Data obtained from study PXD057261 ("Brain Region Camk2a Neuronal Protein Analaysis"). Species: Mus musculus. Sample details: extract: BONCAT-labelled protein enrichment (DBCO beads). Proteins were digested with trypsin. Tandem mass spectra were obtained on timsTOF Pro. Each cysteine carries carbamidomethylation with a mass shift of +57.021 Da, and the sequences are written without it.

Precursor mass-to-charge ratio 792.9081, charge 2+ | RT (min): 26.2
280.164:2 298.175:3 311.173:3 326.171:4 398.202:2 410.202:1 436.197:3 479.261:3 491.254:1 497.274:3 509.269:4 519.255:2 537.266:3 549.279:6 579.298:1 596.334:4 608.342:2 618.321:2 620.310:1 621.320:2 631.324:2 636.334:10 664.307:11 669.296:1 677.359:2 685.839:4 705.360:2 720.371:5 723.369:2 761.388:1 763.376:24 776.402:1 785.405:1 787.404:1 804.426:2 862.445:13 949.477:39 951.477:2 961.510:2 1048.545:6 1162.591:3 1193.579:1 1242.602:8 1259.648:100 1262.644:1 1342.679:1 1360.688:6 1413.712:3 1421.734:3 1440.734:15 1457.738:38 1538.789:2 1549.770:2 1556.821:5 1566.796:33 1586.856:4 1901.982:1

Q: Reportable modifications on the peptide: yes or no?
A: Reportable modification: yes; formylation on the N-terminus.

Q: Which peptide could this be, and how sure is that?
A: [Formyl]-VPTPNVSVVDLTCR
Confidence: 0.90

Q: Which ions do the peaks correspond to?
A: 298.175 a3; 311.173 internal-PNV; 326.171 b3; 398.202 internal-PNVS; 410.202 internal-PTPN; 436.197 y3; 497.274 internal-PNVSV; 509.269 a5; 519.255 b5-H2O; 537.266 b5; 549.279 y4; 608.342 a6; 618.321 b6-H2O; 621.320 y11-H2O++; 636.334 b6; 664.307 y5; 705.360 b7-H2O; 720.371 y13-H2O++; 723.369 b7; 763.376 y6; 804.426 b8-H2O; 862.445 y7; 949.477 y8; 1048.545 y9; 1162.591 y10; 1259.648 y11; 1342.679 y12-H2O; 1360.688 y12; 1457.738 y13

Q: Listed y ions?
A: y3, y4, y5, y6, y7, y8, y9, y10, y11, y12 and y13.